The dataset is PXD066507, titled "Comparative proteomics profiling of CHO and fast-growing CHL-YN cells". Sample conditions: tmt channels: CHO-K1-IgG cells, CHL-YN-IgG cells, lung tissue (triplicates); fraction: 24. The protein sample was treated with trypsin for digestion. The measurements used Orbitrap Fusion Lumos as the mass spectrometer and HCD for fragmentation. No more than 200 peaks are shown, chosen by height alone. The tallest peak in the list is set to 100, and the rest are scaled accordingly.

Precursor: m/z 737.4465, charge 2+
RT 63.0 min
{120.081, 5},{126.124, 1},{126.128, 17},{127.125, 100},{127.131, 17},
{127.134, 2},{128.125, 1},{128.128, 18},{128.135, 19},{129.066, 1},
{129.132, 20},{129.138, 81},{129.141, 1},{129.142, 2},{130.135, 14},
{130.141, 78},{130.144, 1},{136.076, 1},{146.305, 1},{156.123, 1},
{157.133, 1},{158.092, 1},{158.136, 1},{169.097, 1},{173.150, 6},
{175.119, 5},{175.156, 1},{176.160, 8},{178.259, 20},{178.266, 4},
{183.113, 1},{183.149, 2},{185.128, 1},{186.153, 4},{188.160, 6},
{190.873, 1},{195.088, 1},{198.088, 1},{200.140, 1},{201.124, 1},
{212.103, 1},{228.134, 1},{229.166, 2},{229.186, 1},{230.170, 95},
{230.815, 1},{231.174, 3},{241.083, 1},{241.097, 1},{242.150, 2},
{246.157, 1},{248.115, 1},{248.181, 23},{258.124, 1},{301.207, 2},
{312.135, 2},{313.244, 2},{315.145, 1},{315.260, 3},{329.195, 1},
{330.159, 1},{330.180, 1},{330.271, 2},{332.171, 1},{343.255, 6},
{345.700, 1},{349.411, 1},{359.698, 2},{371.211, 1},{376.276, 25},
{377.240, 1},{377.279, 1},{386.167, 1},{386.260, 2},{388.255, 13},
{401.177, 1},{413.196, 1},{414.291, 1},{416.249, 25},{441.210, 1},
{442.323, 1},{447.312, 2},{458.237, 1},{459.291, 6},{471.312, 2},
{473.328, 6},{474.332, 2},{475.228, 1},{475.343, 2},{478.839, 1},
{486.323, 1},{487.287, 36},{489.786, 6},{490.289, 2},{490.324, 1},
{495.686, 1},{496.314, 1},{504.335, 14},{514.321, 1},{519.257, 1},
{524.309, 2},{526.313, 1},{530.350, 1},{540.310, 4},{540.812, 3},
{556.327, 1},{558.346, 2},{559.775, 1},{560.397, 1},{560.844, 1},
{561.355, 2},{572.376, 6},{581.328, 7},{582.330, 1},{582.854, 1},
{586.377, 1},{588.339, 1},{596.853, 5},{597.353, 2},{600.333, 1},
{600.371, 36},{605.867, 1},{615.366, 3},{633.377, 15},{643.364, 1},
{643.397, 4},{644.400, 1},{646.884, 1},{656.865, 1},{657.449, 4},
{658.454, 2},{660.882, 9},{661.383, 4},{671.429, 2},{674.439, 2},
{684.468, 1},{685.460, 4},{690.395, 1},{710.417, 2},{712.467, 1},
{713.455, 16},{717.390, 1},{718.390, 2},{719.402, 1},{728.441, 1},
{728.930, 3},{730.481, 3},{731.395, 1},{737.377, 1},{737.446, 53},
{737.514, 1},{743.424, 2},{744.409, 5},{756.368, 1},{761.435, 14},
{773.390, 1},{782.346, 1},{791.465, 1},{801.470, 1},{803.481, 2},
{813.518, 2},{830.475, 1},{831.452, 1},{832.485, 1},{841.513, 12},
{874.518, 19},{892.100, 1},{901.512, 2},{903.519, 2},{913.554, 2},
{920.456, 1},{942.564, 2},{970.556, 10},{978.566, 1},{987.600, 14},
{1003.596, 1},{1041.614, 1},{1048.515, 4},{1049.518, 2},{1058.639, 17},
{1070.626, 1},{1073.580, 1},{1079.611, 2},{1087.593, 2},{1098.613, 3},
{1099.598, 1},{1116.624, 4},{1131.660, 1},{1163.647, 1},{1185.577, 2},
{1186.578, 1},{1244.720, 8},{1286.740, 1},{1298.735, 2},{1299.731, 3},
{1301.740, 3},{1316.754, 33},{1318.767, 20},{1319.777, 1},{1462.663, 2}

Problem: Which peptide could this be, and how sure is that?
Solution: [TMT6plex]-WALLQEQK[TMT6plex] [secure, 99%]

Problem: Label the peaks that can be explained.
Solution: 126.124 -> reporter | 126.128 -> reporter | 127.125 -> reporter | 127.131 -> reporter | 127.134 -> reporter | 128.125 -> reporter | 128.128 -> reporter | 128.135 -> reporter | 129.132 -> reporter | 129.138 -> reporter | 129.141 -> reporter | 129.142 -> reporter | 130.135 -> reporter | 130.141 -> reporter | 130.144 -> reporter | 157.133 -> internal AL-CO | 185.128 -> internal AL | 230.170 -> whole tag | 231.174 -> whole tag iso1 | 242.150 -> internal LQ | 376.276 -> y1 | 377.279 -> y1 iso1 | 386.167 -> internal QEQ | 388.255 -> a1 | 416.249 -> b1 | 459.291 -> a2 | 486.323 -> y2-H2O | 487.287 -> b2 | 504.335 -> y2 | 572.376 -> a3 | 600.371 -> b3 | 615.366 -> y3-H2O | 633.377 -> y3 | 685.460 -> a4 | 713.455 -> b4 | 728.441 -> precursor-H2O(2+) | 728.930 -> precursor-NH3(2+) | 737.446 -> precursor(2+) | 743.424 -> y4-H2O | 744.409 -> y4-NH3 | 761.435 -> y4 | 813.518 -> a5 | 841.513 -> b5 | 874.518 -> y5 | 942.564 -> a6 | 970.556 -> b6 | 987.600 -> y6 | 1041.614 -> y7-NH3 | 1058.639 -> y7 | 1070.626 -> a7 | 1098.613 -> b7

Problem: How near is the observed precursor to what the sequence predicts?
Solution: Theory gives m/z 737.4451; the error is then +1.9 ppm.

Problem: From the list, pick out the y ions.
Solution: y1, y2, y3, y4, y5, y6 and y7.

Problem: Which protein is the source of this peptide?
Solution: Keratin, type II cytoskeletal 7 (A0A8C2M6I2), residues 118 to 125; number of other genes with the same peptide: 2.